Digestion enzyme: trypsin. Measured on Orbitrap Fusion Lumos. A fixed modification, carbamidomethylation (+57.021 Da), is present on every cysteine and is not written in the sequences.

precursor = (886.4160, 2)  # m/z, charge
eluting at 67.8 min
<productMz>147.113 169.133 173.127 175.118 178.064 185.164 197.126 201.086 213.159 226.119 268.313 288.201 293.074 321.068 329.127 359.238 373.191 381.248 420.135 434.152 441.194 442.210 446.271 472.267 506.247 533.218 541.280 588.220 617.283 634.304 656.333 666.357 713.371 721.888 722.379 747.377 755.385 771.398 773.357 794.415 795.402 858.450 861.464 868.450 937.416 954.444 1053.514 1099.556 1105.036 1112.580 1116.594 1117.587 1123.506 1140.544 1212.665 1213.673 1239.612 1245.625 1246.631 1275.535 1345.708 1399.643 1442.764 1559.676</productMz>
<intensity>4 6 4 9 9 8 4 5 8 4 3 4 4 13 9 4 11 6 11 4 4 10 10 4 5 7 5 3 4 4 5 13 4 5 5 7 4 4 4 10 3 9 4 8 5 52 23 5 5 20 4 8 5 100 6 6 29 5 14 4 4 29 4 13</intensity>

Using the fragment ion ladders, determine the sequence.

The precursor is at m/z 886.4160, its charge is 2+, and its neutral mass is 1770.817 Da.

y ladder, starting at 19.018 for water plus a proton, read from the C-terminus:
y1 175.118: +156.100 = R
y2 288.201: +113.083 = L/I
y3 359.238: +71.037 = A
y4 446.271: +87.033 = S
y6 666.357: +220.086 = a gap (could be G + Y, in either order)
y7 794.415: +128.058 = Q
y8 954.444: +160.029 = C(+57.02)
y9 1053.514: +99.070 = V
y10 1140.544: +87.030 = S
y11 1239.612: +99.068 = V
y12 1399.643: +160.031 = C(+57.02)
y13 1559.676: +160.033 = C(+57.02)
Intact peptide (MH+) less the final y ion: 212.15 = a gap (could be L/I + V, in either order)

b-ion ladder, read starting at the N-terminus, from a single proton (1.007):
b2 213.159: +212.152 = a gap (could be L/I + V, in either order)
b3 373.191: +160.032 = C(+57.02)
b4 533.218: +160.027 = C(+57.02)

That gives [gap 212.152]CCVSVCQ[gap 220.086]SALR; these steps do not settle the rest. Each L may be isoleucine.

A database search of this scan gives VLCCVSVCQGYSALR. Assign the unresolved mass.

Gap 212.152 -> VL (212.152)
Gap 220.086 -> GY (220.085)
The whole peptide comes to 1770.822 Da, against 1770.817 measured.

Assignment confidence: 99%
Marked peaks: 175.118 -> y1+, 288.201 -> y2+, 359.238 -> y3+, 446.271 -> y4+, 666.357 -> y6+, 794.415 -> y7+, 954.444 -> y8+, 1053.514 -> y9+, 1140.544 -> y10+, 1239.612 -> y11+, 1399.643 -> y12+, 1559.676 -> y13+, 213.159 -> b2+, 373.191 -> b3+, 533.218 -> b4+, 937.416 -> y8-NH3+, 1123.506 -> y10-NH3+, 185.164 -> a2+, 293.074 -> internal-CC-CO, 321.068 -> internal-CC, 420.135 -> internal-CCV, 434.152 -> internal-LCC